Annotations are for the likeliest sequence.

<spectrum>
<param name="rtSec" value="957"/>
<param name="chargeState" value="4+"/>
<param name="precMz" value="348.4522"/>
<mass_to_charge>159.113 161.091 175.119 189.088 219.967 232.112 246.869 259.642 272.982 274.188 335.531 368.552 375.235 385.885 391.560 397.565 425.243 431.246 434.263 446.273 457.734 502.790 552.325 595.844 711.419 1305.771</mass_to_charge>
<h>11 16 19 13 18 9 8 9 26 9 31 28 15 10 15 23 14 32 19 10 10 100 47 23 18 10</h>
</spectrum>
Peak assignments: 175.119 [y1 +R] | 274.188 [y2 +V] | 375.235 [y3 +T] | 446.273 [y4 +A] | 711.419 [y7 +PPA] | 434.263 [y8++ +R] | 502.790 [y9++ +H] | 335.531 [y9+++] | 552.325 [y10++ +V] | 368.552 [y10+++] | 595.844 [y11++ +S] | 397.565 [y11+++] | 431.246 [y12+++ +T] | 161.091 [internal TS-CO] | 189.088 [internal TS]
Rank 1: VTSVHRPPAATVR [0.99]
Modified residues: none; Molecular formula: C60H103N21O17; Calculated monoisotopic mass: 1389.7841 Da; Explained intensity: 74%; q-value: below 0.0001

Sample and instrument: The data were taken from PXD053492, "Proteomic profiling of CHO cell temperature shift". Organism: Cricetulus griseus. Sample conditions: strain: CHO-K1 (monoclonal antibody producing); material: cells; medium: SFM-II; treatment: 37 °C (no shift). Proteins were proteolysed with trypsin. The fragmentation method was HCD, and the measurements were made on Orbitrap Eclipse.